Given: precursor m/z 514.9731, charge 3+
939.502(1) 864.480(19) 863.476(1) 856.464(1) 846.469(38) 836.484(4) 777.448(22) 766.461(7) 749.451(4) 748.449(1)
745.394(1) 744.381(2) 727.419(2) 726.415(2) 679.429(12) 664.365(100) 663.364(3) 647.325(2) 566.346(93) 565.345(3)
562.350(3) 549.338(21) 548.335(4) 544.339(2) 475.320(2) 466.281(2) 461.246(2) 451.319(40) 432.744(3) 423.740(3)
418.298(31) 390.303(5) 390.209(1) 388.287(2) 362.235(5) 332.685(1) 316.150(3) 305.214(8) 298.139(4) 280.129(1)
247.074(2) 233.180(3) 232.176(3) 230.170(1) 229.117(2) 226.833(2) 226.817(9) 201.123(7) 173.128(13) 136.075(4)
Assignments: 664.37 -> b3, 566.35 -> y2, 451.32 -> y1, 846.47 -> b5-H2O, 418.30 -> b1, 777.45 -> b4, 549.34 -> b2, 864.48 -> b5, 173.13 -> int(LS-CO), 679.43 -> y3, 305.21 -> intact tag, 201.12 -> int(LS), 766.46 -> y4, 390.30 -> a1, 298.14 -> int(DLS-H2O), 548.34 -> y2-H2O, 836.48 -> a5, 749.45 -> a4, 316.15 -> int(DLS), 247.07 -> int(MD), 229.12 -> int(DL), 748.45 -> y4-H2O
Peptide matches: {"(tmtpro)-LMDLSIN(deam)K(tmtpro)": "almost certain"}
PTMs: a TMTpro tag on the N-terminus, deamidation on N7 and a TMTpro tag on K8 | Molecular formula: C56[13C]14H121N11[15N]4O20S | Cleavages seen: 7 of 7 | Order taken from the database: none

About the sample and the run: The peptides result from digestion with trypsin. MS instrument: Orbitrap Fusion Lumos.